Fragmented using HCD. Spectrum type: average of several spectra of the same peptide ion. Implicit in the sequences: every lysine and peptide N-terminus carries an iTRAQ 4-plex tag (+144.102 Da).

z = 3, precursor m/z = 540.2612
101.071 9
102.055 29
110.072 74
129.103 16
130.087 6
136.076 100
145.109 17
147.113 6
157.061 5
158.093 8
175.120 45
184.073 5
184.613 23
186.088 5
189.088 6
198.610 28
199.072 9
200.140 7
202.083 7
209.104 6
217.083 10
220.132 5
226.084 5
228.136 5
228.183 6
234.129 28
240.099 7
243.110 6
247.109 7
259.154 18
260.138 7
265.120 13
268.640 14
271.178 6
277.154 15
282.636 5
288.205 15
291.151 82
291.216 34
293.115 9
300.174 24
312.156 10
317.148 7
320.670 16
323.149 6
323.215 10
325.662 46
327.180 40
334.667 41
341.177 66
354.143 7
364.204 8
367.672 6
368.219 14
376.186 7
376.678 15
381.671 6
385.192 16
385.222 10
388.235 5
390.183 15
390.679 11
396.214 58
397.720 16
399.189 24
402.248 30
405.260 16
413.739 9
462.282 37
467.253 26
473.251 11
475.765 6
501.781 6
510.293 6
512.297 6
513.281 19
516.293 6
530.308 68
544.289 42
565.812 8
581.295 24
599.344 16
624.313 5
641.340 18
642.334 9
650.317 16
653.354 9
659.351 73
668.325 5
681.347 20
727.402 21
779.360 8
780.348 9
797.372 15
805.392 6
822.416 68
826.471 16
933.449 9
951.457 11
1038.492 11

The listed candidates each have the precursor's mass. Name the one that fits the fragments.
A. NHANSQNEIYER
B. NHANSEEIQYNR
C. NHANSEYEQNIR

Pick C, NHANSEYEQNIR.

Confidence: confident
Labelled peaks: 175.120 is y1 | 288.205 is y2 | 402.248 is y3 | 530.308 is y4 | 659.351 is y5 | 822.416 is y6 | 951.457 is y7 | 1038.492 is y8 | 259.154 is b1 | 396.214 is b2 | 198.610 is b2(2+) | 467.253 is b3 | 234.129 is b3(2+) | 581.295 is b4 | 291.151 is b4(2+) | 668.325 is b5 | 334.667 is b5(2+) | 797.372 is b6 | 399.189 is b6(2+) | 158.093 is y1-17 | 271.178 is y2-17 | 385.222 is y3-17 | 512.297 is y4-18 | 513.281 is y4-17 | 641.340 is y5-18 | 805.392 is y6-17 | 933.449 is y7-18 | 282.636 is b4-17(2+) | 650.317 is b5-18 | 325.662 is b5-18(2+) | 779.360 is b6-18 | 780.348 is b6-17 | 390.183 is b6-18(2+) | 390.679 is b6-17(2+) | 368.219 is a2 | 184.073 is internal NS-18 | 186.088 is internal AN | 189.088 is internal SE-28 | 199.072 is internal SE-18 | 200.140 is internal NI-28 | 202.083 is internal NS | 209.104 is internal HA | 217.083 is internal SE | 228.136 is internal NI | 243.110 is internal QN | 265.120 is internal EY-28 | 293.115 is internal EY | 323.149 is internal HAN | 101.071 is immonium Q | 102.055 is immonium E | 110.072 is immonium H | 136.076 is immonium Y | 145.109 is cleaved tag | 642.334 is y5-18 isotope